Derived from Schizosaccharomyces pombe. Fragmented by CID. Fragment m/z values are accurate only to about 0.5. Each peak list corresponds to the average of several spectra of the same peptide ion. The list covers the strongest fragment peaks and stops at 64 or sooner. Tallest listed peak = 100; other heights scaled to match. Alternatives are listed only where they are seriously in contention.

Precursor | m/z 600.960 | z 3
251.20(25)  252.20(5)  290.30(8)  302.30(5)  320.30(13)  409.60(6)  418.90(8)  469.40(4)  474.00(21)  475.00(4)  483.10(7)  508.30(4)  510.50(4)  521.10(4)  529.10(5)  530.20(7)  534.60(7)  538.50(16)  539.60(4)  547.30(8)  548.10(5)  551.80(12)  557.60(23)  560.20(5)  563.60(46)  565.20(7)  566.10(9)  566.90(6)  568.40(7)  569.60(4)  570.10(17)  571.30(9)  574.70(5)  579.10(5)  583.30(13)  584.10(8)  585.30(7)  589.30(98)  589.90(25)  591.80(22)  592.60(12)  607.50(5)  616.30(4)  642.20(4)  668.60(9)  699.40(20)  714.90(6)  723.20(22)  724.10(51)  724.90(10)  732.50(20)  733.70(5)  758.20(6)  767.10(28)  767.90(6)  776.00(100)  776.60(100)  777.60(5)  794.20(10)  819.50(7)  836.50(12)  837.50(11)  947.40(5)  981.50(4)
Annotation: 469.40 = y3 +FFR | 699.40 = y5 +ET | 836.50 = y6 +H | 418.90 = y6 2+ | 547.30 = y8 2+ +EQ | 668.60 = y10 2+ +LE | 732.50 = y11 2+ +Q | 776.00 = y12 2+ +S | 563.60 = y13 3+ +H | 251.20 = b2 +LH | 290.30 = b5 2+ +SQL | 551.80 = b9 2+ | 616.30 = b10 2+ +E | 538.50 = y8-H2O 2+ | 767.10 = y12-H2O 2+ | 320.30 = b3-H2O
Leading candidate: LHSQLEEQHETFFR (confident)
Theoretical neutral mass: 1799.8591 Da
Matched intensity: 35%
From protein: Sporulation-specific protein 15 (spo15, Q10411)
Position in protein: 1714-1727
Taxon: Schizosaccharomyces pombe
Order not shown by the fragments: E7-Q8, F12-R14